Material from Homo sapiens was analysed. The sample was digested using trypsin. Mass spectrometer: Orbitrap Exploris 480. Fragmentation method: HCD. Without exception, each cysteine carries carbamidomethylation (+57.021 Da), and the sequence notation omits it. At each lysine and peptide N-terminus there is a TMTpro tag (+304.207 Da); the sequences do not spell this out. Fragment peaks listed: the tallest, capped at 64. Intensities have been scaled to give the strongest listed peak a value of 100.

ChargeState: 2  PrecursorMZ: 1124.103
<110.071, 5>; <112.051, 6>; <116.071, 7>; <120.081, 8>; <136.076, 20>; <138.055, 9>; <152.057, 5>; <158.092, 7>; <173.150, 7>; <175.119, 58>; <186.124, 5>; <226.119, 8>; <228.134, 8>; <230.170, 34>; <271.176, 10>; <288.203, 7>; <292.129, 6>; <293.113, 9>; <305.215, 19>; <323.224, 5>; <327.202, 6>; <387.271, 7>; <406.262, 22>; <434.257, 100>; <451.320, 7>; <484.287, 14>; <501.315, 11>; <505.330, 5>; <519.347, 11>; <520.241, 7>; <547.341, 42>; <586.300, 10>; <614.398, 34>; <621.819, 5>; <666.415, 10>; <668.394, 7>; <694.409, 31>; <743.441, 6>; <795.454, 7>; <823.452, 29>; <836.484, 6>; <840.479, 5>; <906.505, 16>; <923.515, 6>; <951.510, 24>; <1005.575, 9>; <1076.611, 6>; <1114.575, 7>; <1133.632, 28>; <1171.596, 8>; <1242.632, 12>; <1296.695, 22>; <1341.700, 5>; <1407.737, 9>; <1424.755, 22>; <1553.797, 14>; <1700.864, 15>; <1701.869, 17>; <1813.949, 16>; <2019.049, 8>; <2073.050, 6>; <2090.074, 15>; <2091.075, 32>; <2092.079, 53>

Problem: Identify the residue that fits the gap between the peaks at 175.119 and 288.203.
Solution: That is a gap of 113.084, so it matches leucine or isoleucine (L/I) (residue mass 113.084).

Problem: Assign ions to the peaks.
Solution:
- y1, 175.12
- y2, 288.20
- y3, 387.27
- y4, 501.32
- y5, 614.40
- y6, 743.44
- y7, 906.51
- y8, 1005.58
- y9, 1076.61
- y10, 1133.63
- y11, 1296.70
- y12, 1424.76
- y13, 1553.80
- y14, 1700.86
- y15, 1813.95
- b1, 434.26
- b2, 547.34
- b3, 694.41
- b4, 823.45
- b5, 951.51
- b6, 1114.58
- b7, 1171.60
- b8, 1242.63
- b9, 1341.70
- y1-NH3, 158.09
- y2-NH3, 271.18
- y4-NH3, 484.29
- y12-NH3, 1407.74
- a1, 406.26
- a2, 519.35
- a3, 666.42
- a4, 795.45
- a5, 923.52
- int(IN), 228.13
- int(QY), 292.13
- int(YE), 293.11
- int(INV), 327.20
- int(YEIN), 520.24
- imm(F), 120.08
- imm(Y), 136.08
- cleaved tag, 305.22
- y14 iso1, 1701.87

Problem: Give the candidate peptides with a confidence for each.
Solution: {"ELFEQYGAVYEINVLR": 0.99}

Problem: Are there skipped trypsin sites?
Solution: Missed cleavages: none.